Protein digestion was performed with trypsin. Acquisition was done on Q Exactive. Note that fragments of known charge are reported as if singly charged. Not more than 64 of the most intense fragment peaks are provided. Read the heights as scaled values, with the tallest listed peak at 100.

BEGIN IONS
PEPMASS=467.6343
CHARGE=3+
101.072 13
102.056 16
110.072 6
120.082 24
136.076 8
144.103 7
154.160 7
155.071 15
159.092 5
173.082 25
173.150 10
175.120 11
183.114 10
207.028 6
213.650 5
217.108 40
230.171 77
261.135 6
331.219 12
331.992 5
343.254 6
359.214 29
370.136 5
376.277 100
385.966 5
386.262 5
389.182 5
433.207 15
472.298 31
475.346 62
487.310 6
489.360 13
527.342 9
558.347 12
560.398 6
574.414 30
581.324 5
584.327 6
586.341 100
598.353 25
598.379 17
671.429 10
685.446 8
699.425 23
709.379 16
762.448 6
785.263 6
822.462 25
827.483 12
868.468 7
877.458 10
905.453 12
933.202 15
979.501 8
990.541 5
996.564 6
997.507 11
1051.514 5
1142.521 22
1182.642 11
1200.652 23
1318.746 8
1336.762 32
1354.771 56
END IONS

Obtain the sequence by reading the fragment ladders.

The 3+ precursor ion, m/z 467.6343, has neutral mass 1399.881 Da.

y series, read from the C-terminus, starting from water plus a proton (19.018):
y1 376.277: +357.259 = K(+229.16)
y2 475.346: +99.069 = V
y3 574.414: +99.068 = V
What is left from the last y ion to MH+: 826.47 = an unassigned stretch

The b series is read from the N-terminus and starts from a proton (1.007):
b1 359.214: +358.207 = E with the terminal +229.16
b2 472.298: +113.084 = L/I
b3 586.341: +114.043 = N
b4 699.425: +113.084 = L/I
b5 827.483: +128.058 = Q
Going from the last b ion to the whole peptide (MH+ minus water): 555.39 = an unassigned stretch

The spectrum is assigned to [TMT6plex]-ELNLQVVK[TMT6plex], calculated mass 1399.880 Da. Caveat: nothing in these steps tells L from I.

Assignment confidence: 99%
Fragment assignments:
m/z 376.277: y1
m/z 475.346: y2
m/z 574.414: y3
m/z 359.214: b1
m/z 472.298: b2
m/z 586.341: b3
m/z 699.425: b4
m/z 827.483: b5
m/z 685.446: y4-NH3
m/z 331.219: a1
m/z 558.347: a3
m/z 671.429: a4
m/z 101.072: Q immonium
m/z 102.056: E immonium
m/z 230.171: intact tag